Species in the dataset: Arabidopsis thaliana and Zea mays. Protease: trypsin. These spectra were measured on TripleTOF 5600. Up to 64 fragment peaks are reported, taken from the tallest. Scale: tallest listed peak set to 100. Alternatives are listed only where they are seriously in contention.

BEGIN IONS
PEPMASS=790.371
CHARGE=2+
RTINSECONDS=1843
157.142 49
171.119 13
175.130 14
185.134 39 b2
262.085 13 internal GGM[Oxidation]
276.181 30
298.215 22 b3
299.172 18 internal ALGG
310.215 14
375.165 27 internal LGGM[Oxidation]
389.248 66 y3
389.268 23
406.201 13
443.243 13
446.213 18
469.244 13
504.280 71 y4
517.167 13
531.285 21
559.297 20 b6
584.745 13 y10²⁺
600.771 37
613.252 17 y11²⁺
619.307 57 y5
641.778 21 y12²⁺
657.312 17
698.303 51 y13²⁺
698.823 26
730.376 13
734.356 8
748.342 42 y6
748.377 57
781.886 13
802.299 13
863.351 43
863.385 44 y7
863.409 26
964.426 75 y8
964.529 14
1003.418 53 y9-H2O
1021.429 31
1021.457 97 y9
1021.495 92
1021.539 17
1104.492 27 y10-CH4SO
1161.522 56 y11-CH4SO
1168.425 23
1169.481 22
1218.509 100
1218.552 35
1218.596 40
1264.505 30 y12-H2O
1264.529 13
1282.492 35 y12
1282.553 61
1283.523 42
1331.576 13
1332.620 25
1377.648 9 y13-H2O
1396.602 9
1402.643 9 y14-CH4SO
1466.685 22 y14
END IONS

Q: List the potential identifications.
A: LALGGM[Oxidation]GTDEDDLTR
Confidence: very strong, 99%

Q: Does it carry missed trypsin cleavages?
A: No site was missed.

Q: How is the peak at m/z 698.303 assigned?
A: The annotation at m/z 698.303 is y13²⁺, which stands for the last 13 residues (LGGMGTDEDDLTR), charge 2+.

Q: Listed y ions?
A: y3, y4, y5, y6, y7, y8, y9, y10, y11, y12, y13 and y14.